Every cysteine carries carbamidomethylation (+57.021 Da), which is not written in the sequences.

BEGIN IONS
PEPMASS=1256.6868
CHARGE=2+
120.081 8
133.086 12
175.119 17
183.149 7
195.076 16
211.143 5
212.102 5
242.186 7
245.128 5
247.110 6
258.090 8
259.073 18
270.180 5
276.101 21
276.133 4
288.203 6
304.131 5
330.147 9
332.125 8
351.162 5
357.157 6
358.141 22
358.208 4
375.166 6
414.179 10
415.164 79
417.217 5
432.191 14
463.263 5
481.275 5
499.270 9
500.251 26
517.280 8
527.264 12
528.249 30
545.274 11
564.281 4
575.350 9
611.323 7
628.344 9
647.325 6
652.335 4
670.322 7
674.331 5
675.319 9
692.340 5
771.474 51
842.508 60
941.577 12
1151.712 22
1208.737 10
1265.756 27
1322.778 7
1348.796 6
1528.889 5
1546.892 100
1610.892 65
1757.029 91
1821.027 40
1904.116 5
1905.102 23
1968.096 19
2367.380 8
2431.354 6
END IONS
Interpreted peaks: [(175.12, "y1"), (288.20, "y2"), (575.35, "y5"), (771.47, "y7"), (842.51, "y8"), (941.58, "y9"), (1151.71, "y11"), (1208.74, "y12"), (1265.76, "y13"), (1610.89, "y16"), (1821.03, "y18"), (1968.10, "y19"), (276.10, "b2"), (375.17, "b3"), (432.19, "b4"), (545.27, "b5"), (692.34, "b6"), (1348.80, "y14-CH4SO"), (1546.89, "y16-CH4SO"), (1757.03, "y18-CH4SO"), (212.10, "b2-CH4SO"), (258.09, "b2-H2O"), (259.07, "b2-NH3"), (357.16, "b3-H2O"), (358.14, "b3-NH3"), (414.18, "b4-H2O"), (415.16, "b4-NH3"), (481.28, "b5-CH4SO"), (527.26, "b5-H2O"), (528.25, "b5-NH3"), (628.34, "b6-CH4SO"), (674.33, "b6-H2O"), (675.32, "b6-NH3"), (517.28, "a5"), (183.15, "PL-CO internal"), (211.14, "PL internal"), (245.13, "FP internal"), (247.11, "M(+15.99)V internal"), (270.18, "VGI internal"), (304.13, "M(+15.99)VG internal"), (417.22, "M(+15.99)VGI internal"), (120.08, "Imm-F")]
Putative peptide: QM(+15.99)VGIFPLPTM(+15.99)GGPLVAPVSSLLR
Confidence in the match: firm, 99%
Close rivals: -
Mods: oxidation on M2 and oxidation on M11; Formula: C114H190N28O31S2; Calculated mass: 2511.3593 Da; Precursor mass error: -0.1 ppm; Cleavages seen: 15 of 23; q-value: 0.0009; Order not shown by the fragments: Q1-M2, P7-L8, P9-M11, P14-L15, P18-V19, S20-L22

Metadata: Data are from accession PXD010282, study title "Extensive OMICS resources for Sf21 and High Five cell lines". Species listed for the study: Spodoptera frugiperda and Trichoplusia ni. Sample details: strain: Sf21; material: cells; extract: tryptic peptides, high pH reversed-phase prefractionated; method: MaxQuant Andromeda peak list, HCD FTMS. Protease: trypsin. These are deconvoluted peaks, so an ion of higher charge, the precursor included, can appear at its 1+ m/z.